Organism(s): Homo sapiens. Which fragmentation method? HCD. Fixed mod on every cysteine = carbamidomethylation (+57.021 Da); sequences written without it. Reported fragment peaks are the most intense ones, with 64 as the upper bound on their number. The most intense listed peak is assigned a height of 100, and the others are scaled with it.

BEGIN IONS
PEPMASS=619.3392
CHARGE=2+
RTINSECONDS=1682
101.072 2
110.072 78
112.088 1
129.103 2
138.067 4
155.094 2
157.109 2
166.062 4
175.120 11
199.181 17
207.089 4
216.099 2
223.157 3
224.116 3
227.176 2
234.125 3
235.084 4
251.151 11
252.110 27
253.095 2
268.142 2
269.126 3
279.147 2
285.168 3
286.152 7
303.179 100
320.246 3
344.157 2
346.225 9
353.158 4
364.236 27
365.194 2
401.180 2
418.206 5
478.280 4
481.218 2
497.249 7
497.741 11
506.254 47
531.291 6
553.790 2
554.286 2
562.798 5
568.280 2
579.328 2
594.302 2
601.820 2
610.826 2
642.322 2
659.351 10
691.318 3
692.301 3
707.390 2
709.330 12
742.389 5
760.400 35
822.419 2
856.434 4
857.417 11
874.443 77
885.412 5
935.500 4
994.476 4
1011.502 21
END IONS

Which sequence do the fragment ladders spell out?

The 2+ precursor at m/z 619.3392 corresponds to a neutral mass of 1236.664 Da.

y ladder, starting at 19.018 for water plus a proton, read from the C-terminus:
y1 175.120: +156.102 = R
y2 303.179: +128.059 = Q
y3 418.206: +115.027 = D
y4 531.291: +113.085 = L/I
y5 659.351: +128.060 = Q
y6 760.400: +101.049 = T
y7 874.443: +114.043 = N
y8 1011.502: +137.059 = H
Between the last y ion and the whole peptide (MH+): 226.17 = a mass that would fit L/I + L/I

b series, read from the N-terminus, beginning at a proton (1.007):
b2 227.176: +226.169 = a mass that would fit L/I + L/I
b3 364.236: +137.060 = H
b4 478.280: +114.044 = N
b5 579.328: +101.048 = T
b6 707.390: +128.062 = Q
b8 935.500: +228.110 = maybe D + L/I, or E + V, or M + P; order not shown
Beyond the last b ion, up to the whole peptide (MH+, less water): 284.16 = maybe Q + R; order not shown

Sequence with mass gaps: [gap 226.169]HNTQLDQR. I and L are not distinguished.

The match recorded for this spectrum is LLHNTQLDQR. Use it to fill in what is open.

The gap of 226.169 is LL, calculated 226.168.
Whole peptide: calculated 1236.657 Da, measured 1236.664.

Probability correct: 99%
Identified fragments: 303.179 -> y2 | 110.072 -> imm H | 874.443 -> y7 | 506.254 -> y8(2+) | 760.400 -> y6 | 252.110 -> internal-HN | 364.236 -> b3 | 1011.502 -> y8 | 199.181 -> a2 | 497.741 -> y8-NH3(2+) | 251.151 -> internal-LH | 857.417 -> y7-NH3 | 175.120 -> y1 | 659.351 -> y5 | 346.225 -> b3-H2O | 286.152 -> y2-NH3 | 497.249 -> y8-H2O(2+) | 531.291 -> y4 | 742.389 -> y6-H2O | 562.798 -> y9(2+) | 418.206 -> y3 | 478.280 -> b4 | 856.434 -> y7-H2O | 353.158 -> internal-HNT | 935.500 -> b8 | 994.476 -> y8-NH3 | 285.168 -> y2-H2O | 224.116 -> internal-HN-CO | 223.157 -> internal-LH-CO | 554.286 -> y9-NH3(2+) | 707.390 -> b6 | 481.218 -> internal-HNTQ | 227.176 -> b2 | 610.826 -> parent-NH3(2+) | 365.194 -> internal-LHN | 579.328 -> b5 | 344.157 -> internal-NTQ | 101.072 -> imm Q | 642.322 -> y5-NH3 | 157.109 -> y1-H2O | 401.180 -> y3-NH3 | 216.099 -> internal-NT | 553.790 -> y9-H2O(2+) | 112.088 -> imm R-NH3